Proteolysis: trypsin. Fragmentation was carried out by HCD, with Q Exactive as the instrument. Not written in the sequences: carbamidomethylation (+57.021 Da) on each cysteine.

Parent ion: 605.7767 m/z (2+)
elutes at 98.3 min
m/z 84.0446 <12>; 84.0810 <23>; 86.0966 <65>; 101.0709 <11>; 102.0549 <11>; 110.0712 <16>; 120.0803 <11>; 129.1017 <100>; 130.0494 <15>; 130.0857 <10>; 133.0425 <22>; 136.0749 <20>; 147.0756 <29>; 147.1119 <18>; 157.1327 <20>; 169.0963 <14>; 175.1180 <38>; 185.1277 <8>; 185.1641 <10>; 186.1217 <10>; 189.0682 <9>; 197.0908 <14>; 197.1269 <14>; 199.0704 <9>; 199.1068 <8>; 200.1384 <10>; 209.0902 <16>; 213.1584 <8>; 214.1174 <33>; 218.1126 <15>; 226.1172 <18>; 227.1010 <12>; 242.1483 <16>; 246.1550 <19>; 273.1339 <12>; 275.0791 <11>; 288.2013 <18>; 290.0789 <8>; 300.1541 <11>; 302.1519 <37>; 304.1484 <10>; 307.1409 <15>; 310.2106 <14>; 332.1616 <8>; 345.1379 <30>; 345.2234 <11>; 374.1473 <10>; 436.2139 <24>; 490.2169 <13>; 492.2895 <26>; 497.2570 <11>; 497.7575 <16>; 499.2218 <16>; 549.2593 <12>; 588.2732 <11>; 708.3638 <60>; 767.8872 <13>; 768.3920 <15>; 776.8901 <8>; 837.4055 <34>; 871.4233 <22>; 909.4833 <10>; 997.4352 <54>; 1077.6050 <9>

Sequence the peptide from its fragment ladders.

The precursor ion at m/z 605.7767 carries charge 2+, so its neutral mass is 1209.539 Da.

The y series is read from the C-terminus and starts from water plus a proton (19.018):
y1 175.1180: +156.1002 = R
y2 246.1550: +71.0370 = A
y3 345.2234: +99.0684 = V
y4 492.2895: +147.0661 = F
y6 708.3638: +216.0743 = a gap consistent with D + T, or E + S
y7 837.4055: +129.0417 = E
y8 997.4352: +160.0297 = C(+57.02)
Between the last y ion and the whole peptide (MH+): 213.11 = a gap consistent with G + R, or N + V

b series, reading in from the N-terminus, initial value a proton (1.007):
b2 214.1174: +213.1101 = a gap consistent with G + R, or N + V
b3 374.1473: +160.0299 = C(+57.02)

These steps get as far as [213.1101]CE[216.0743]FVAR, leaving the gaps open.

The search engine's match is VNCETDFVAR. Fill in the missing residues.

213.1101: VN, 213.111 by calculation
216.0743: TD, 216.075 by calculation
The whole peptide comes to 1209.545 Da, against 1209.539 measured.

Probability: 99%
Peaks accounted for: {"84.0446": "Imm-E-18", "102.0549": "Imm-E", "120.0803": "Imm-F", "133.0425": "Imm-C(cam)", "175.1180": "y_1", "186.1217": "a_2", "197.0908": "b_2-17", "214.1174": "b_2", "246.1550": "y_2", "345.2234": "y_3", "374.1473": "b_3", "490.2169": "y_8-18^2", "492.2895": "y_4", "499.2218": "y_8^2", "708.3638": "y_6", "837.4055": "y_7", "997.4352": "y_8"}